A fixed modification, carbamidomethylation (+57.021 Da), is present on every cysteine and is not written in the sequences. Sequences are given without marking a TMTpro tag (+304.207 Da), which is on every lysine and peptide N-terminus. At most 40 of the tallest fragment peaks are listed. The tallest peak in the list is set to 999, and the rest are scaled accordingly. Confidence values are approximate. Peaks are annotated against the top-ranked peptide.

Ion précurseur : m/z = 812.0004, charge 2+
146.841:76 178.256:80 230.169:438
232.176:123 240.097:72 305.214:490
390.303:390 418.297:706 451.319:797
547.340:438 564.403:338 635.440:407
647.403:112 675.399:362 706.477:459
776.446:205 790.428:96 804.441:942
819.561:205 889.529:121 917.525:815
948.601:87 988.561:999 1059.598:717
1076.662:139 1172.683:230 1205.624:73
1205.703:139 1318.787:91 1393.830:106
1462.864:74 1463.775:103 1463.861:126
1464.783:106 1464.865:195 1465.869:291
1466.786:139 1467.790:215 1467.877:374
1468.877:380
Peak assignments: y1 = 451.319; y2 = 564.403; y3 = 635.440; y4 = 706.477; y5 = 819.561; y6 = 948.601; y7 = 1076.662; y8 = 1205.703; b1 = 418.297; b2 = 547.340; b3 = 675.399; b4 = 804.441; b5 = 917.525; b6 = 988.561; b7 = 1059.598; b8 = 1172.683; a1 = 390.303; a3 = 647.403; a4 = 776.446; a5 = 889.529; tag ion = 305.214
Ranked matches:
1. IEQELAAIK - 0.99
Elemental formula: C61[13C]14H129N13[15N]4O21; Calculated monoisotopic mass: 1621.9900 Da; Error: -2.3 ppm; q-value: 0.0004; Organism: Homo sapiens; Order not fixed by the main ion series: none

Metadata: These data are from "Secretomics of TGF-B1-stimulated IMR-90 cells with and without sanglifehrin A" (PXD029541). Biological source: Homo sapiens. Sample details: strain: IMR-90; material: lung fibroblast culture supernatant (secretome); method: TMT multiplexed, Orbitrap Fusion Lumos; extract: tryptic peptides. Peptides were generated by digestion with trypsin.